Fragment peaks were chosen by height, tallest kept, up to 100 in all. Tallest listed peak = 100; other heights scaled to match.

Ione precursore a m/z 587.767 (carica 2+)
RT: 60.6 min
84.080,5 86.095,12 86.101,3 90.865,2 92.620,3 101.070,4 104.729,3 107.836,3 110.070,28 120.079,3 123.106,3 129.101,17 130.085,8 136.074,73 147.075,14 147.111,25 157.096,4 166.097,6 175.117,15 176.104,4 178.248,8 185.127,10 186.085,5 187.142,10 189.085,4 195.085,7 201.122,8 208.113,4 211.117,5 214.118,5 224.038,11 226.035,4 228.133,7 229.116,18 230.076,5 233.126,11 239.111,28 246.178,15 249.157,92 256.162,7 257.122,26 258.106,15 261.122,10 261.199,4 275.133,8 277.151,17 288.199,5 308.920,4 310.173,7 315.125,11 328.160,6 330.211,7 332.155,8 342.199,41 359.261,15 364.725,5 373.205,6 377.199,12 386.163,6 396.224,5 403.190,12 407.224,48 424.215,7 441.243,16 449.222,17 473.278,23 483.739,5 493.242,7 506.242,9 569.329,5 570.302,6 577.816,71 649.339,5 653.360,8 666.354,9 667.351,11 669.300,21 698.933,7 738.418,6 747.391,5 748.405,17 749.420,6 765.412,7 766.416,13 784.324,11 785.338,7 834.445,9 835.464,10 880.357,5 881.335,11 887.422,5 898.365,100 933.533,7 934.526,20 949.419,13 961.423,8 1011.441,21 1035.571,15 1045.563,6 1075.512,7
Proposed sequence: YLNDYETEK (prob. 0.99)
Modified residues: none; Formula: C52H75N11O20; Matched intensity: 33%; Cleavages seen: 7 of 8; Neutral mass: 1173.519 Da; Residues whose order the peaks leave open: T7-E8
Assigned peaks: 84.080 imm K-NH3, 86.095 imm L/I, 129.101 y1-H2O, 130.085 y1-NH3, 136.074 imm Y, 147.111 y1, 249.157 a2, 277.151 b2, 377.199 y3, 506.242 y4, 669.300 y5, 784.324 y6, 880.357 y7-H2O, 881.335 y7-NH3, 898.365 y7, 1011.441 y8

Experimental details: Recorded for this sample: organism: Saccharomyces cerevisiae. Protein cleavage by trypsin. Fragmentation by HCD.